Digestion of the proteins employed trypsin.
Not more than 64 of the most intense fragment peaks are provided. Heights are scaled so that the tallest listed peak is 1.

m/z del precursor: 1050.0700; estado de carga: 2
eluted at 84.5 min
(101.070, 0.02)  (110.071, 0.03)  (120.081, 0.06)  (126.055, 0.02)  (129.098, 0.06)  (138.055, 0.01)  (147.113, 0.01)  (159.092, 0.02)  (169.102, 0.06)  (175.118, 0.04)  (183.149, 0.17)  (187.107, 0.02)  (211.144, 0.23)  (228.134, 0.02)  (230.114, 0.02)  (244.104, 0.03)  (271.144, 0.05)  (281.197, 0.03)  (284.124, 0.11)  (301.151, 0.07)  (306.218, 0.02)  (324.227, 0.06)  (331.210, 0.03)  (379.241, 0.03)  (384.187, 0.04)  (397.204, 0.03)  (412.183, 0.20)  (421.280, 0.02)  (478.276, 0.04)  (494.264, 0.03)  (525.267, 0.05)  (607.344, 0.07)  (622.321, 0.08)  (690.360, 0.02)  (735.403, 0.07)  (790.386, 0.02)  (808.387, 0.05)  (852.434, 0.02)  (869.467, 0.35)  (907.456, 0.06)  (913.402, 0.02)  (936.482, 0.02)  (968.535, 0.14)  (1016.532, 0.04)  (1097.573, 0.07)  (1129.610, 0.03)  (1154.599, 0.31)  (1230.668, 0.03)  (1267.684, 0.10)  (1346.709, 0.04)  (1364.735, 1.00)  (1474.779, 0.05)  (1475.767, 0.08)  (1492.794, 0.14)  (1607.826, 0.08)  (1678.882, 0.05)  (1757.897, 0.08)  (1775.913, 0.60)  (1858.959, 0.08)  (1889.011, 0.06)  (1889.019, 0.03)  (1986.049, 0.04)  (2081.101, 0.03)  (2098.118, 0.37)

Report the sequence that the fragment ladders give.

Precursor at m/z 1050.0700 and 2+, hence neutral mass 2098.125 Da.

y series | from C-terminus | start H2O + H+ (19.018):
y1 175.118: +156.100 = R
y 331.210: +156.092 = a gap that fits R, or G + V (order open)
y 478.276: +147.066 = F
y 869.467: +391.191 = residues left unassigned
y 968.535: +99.068 = V
y 1097.573: +129.038 = E
y 1154.599: +57.026 = G
y 1267.684: +113.085 = L/I
y 1364.735: +97.051 = P
y 1492.794: +128.059 = Q
y 1607.826: +115.032 = D
y 1775.913: +168.087 = a gap that fits A + P (order open)
y 1889.011: +113.098 = L/I
y 1986.049: +97.038 = P
Intact peptide (MH+) less the final y ion: 113.08 = L/I

b fragments, read from the N-terminus, starting with one proton (1.007):
b2 211.144: +210.137 = a gap that fits L/I + P (order open)
b3 324.227: +113.083 = L/I
b4 421.280: +97.053 = P
b 607.344: +186.064 = a gap that fits W, or A + D, or E + G (order open)
b 735.403: +128.059 = Q
b 1230.668: +495.265 = residues left unassigned
b 1474.779: +244.111 = a gap that fits F + P, or L/I + M (order open)

b 421.280 plus y 1607.826 differs from the neutral mass plus two protons by 71.03 = A
b 1474.779 plus y 478.276 differs from the neutral mass plus two protons by 147.08 = F

What the steps support is LPLPADQPLGEV[244.111 Da]FF[156.092 Da]R; they leave the rest open. L stands for leucine or isoleucine, which have the same mass.

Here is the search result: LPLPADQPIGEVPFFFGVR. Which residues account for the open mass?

PF accounts for the 244.111 gap (calc. 244.121).
GV accounts for the 156.092 gap (calc. 156.090).
Calculated mass 2098.125 Da; observed 2098.125 Da.

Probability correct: 99%
Fragment ions:
101.070 → imm(Q)
120.081 → imm(F)
175.118 → y1
183.149 → a2
211.144 → b2
284.124 → int. PAD
306.218 → b3-H2O
324.227 → b3
331.210 → y3
412.183 → int. PADQ
421.280 → b4
478.276 → y4
494.264 → int. PLPAD
607.344 → b6
622.321 → int. PLPADQ
735.403 → b7
852.434 → y7-NH3
869.467 → y7
936.482 → y17-NH3++
968.535 → y8
1097.573 → y9
1154.599 → y10
1230.668 → b12
1267.684 → y11
1364.735 → y12
1474.779 → b14
1475.767 → y13-NH3
1492.794 → y13
1607.826 → y14
1757.897 → y16-H2O
1775.913 → y16
1889.011 → y17
1986.049 → y18